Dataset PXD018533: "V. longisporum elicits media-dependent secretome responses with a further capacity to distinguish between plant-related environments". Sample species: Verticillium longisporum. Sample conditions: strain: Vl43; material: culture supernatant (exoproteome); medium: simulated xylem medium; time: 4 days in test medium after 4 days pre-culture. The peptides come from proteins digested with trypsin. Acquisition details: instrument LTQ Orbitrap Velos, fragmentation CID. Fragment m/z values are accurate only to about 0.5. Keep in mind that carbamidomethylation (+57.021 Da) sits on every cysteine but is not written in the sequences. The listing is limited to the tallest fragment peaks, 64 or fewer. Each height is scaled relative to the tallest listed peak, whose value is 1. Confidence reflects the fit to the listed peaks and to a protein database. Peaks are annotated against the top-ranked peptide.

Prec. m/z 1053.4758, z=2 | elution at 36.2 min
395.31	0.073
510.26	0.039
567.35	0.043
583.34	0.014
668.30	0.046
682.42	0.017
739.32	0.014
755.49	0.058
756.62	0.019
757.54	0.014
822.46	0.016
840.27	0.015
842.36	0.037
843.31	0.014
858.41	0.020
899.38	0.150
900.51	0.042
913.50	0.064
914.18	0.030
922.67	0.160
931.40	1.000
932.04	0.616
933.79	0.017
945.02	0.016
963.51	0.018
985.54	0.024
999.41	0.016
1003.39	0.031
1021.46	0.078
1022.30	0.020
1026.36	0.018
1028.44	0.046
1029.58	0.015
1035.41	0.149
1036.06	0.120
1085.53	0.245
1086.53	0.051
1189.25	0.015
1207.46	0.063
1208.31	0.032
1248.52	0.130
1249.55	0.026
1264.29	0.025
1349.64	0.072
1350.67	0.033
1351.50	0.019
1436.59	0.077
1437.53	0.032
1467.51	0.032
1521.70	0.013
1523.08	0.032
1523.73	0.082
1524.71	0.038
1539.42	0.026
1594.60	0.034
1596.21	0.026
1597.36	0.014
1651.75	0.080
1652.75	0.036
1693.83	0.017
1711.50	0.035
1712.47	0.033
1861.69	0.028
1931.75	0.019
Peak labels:
395.31  y3
510.26  y4
567.35  y5
583.34  b6
668.30  y6
755.49  y7
756.62  y7 isotope
842.36  y8
843.31  y8 isotope
858.41  b9
899.38  y9
900.51  y9 isotope
922.67  y19-H2O++
931.40  y19++
1003.39  b10-H2O
1021.46  b10
1022.30  b10 isotope
1028.44  y10
1029.58  y10 isotope
1085.53  y11
1086.53  y11 isotope
1207.46  b12
1208.31  b12 isotope
1248.52  y12
1249.55  y12 isotope
1349.64  y13
1350.67  y13 isotope
1436.59  y14
1437.53  y14 isotope
1521.70  b16-H2O
1523.73  y15
1524.71  y15 isotope
1594.60  y16
1651.75  y17
1652.75  y17 isotope
1861.69  y19
Suggested sequence: IMPLGASSTYGEGSSTGN[Deamidated]GYR
Confidence: 0.98
Modifications: deamidation on N18
Formula: C88H136N24O34S
Error: -0.0 ppm
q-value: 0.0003
Organism: Verticillium longisporum